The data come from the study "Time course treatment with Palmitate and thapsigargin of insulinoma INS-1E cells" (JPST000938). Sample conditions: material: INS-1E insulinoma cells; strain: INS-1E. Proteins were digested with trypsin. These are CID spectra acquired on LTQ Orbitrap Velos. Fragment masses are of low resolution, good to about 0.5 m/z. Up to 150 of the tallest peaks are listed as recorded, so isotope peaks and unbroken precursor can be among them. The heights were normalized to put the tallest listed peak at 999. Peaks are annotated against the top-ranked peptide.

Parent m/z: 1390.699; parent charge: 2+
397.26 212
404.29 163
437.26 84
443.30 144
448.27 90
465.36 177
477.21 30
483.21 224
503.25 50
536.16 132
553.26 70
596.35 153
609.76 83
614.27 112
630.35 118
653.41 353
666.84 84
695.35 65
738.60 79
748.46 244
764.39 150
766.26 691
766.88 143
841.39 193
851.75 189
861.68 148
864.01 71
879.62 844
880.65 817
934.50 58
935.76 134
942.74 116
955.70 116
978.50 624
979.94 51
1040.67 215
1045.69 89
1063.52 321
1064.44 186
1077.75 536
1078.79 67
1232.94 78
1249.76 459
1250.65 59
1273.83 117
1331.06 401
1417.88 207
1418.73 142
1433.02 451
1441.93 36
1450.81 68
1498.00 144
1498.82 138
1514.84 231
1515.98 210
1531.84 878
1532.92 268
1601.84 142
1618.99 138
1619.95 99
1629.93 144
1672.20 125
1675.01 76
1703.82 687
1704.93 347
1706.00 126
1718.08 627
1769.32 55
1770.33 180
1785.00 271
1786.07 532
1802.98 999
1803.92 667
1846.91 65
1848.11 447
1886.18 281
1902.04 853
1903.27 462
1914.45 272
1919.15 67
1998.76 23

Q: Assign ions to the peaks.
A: 764.39: y6, 934.50: y8, 1063.52: y9, 1417.88: y13, 1531.84: y14, 1703.82: y16, 1802.98: y17, 1902.04: y18, 465.36: b1, 653.41: b3, 879.62: b5, 978.50: b6, 1077.75: b7, 1249.76: b9, 1450.81: b11, 1618.99: b13, 1718.08: b14, 1514.84: y14-NH3, 1629.93: y15-NH3, 1785.00: y17-H2O, 942.74: y18-H2O 2+, 748.46: b4-H2O, 861.68: b5-H2O, 1601.84: b13-NH3, 437.26: a1, 738.60: a4, 1064.44: y9 13C, 1078.79: b7 13C, 1250.65: b9 13C, 1418.73: y13 13C, 1515.98: y14-NH3 13C, 1532.92: y14 13C, 1619.95: b13 13C, 1704.93: y16 13C, 1803.92: y17 13C

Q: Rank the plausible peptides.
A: (+304.21)-C(+57.02)STLLVVGDNSPAVEAVVEC(+57.02)NSR (prob. 99%)

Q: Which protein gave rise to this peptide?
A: Protein NDRG3 (Ndrg3, Q6AYR2, Rattus norvegicus), residues 254 to 276 (not unique: other genes encoding it, 2).